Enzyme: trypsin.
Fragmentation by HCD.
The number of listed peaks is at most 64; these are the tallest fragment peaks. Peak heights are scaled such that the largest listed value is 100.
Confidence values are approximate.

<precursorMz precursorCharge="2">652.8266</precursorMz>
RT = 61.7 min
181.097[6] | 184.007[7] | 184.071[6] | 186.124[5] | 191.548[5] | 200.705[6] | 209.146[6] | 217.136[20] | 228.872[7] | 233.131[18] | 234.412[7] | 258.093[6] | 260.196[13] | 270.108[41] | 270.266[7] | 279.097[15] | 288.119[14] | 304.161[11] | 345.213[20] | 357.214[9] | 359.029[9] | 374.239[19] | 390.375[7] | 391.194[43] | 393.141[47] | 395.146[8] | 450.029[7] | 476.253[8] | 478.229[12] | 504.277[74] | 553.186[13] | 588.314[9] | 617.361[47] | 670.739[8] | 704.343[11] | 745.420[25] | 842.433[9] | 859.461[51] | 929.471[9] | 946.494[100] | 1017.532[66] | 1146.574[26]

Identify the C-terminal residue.
Arginine, i.e. R.

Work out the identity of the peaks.
y(2) +ER 304.161, y(3) +S 391.194, y(4) +L 504.277, y(5) +I 617.361, y(6) +Q 745.420, y(7) +N 859.461, y(8) +S 946.494, y(9) +A 1017.532, y(10) +E 1146.574, b(3) +GTE 288.119, y(7)-NH3 842.433, y(8)-NH3 929.471, b(3)-H2O 270.108

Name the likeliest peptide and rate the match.
* GTEASNQILSER, confident

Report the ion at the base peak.
m/z 946.494 is identified as y(8), representing the last 8 residues (SNQILSER), charge 1+.